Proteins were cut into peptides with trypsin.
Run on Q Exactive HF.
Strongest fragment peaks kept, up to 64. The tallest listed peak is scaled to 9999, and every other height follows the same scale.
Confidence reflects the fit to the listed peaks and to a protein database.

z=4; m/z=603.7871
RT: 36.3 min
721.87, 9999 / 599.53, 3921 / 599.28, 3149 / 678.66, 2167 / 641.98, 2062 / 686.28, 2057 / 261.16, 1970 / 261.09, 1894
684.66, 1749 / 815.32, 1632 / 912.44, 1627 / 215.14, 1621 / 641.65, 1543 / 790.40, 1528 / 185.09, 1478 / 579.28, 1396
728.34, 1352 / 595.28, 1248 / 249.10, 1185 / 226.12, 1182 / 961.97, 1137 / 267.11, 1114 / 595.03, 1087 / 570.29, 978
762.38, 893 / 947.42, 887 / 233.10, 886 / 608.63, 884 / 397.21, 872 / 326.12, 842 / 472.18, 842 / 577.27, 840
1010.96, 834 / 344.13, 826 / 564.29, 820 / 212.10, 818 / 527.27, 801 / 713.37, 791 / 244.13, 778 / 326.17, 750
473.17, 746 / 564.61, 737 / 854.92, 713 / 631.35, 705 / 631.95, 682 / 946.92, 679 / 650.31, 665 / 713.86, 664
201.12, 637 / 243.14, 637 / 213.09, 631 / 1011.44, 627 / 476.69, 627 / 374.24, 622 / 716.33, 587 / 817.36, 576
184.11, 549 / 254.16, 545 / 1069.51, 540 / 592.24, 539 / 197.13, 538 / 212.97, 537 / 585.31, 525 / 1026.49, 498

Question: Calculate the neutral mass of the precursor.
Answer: M = (m/z − 1.00728) × 4 = 2411.119 Da.

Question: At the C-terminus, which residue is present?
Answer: Residue: lysine (K).

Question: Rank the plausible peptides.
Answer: QTMQ(deam)VDEHPRPQTTMEQLNK 0.95

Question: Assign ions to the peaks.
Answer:
m/z 261.16: y2 +NK
m/z 374.24: y3 +L
m/z 631.35: y5 +EQ
m/z 762.38: y6 +M
m/z 721.87: y12++
m/z 790.40: y13++ +H
m/z 527.27: y13+++
m/z 854.92: y14++ +E
m/z 570.29: y14+++
m/z 912.44: y15++ +D
m/z 608.63: y15+++
m/z 961.97: y16++ +V
m/z 641.65: y16+++
m/z 1026.49: y17++ +Q(deam)
m/z 684.66: y17+++
m/z 728.34: y18+++ +M
m/z 244.13: y2-NH3
m/z 212.10: b2-H2O
m/z 213.09: b2-NH3
m/z 344.13: b3-NH3
m/z 472.18: b4-H2O
m/z 473.17: b4-NH3
m/z 686.28: b6-H2O
m/z 815.32: b7-H2O
m/z 476.69: b8-H2O++
m/z 817.36: b14-NH3++
m/z 946.92: b16-H2O++
m/z 1011.44: b17-NH3++
m/z 599.28: prec-H2O++++
m/z 599.53: prec-NH3++++
m/z 226.12: internal PQ
m/z 233.10: internal TM
m/z 249.10: internal EH-H2O
m/z 254.16: internal PR
m/z 261.09: internal MQ(deam)
m/z 267.11: internal EH
m/z 641.98: y16+++ M+1
m/z 947.42: b16-H2O++ M+1

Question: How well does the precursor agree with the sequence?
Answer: The error is -0.7 ppm relative to the theoretical m/z of 603.7875.

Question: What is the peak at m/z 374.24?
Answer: m/z 374.24 represents y3, namely the last 3 residues (LNK), charge 1+.

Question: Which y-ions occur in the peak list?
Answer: y2, y3, y5, y6, y12, y13, y14, y15, y16, y17 and y18.

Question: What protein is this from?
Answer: 3-ketoacyl-CoA thiolase, mitochondrial (ACAA2, Q3T0R7), residues 215 to 234.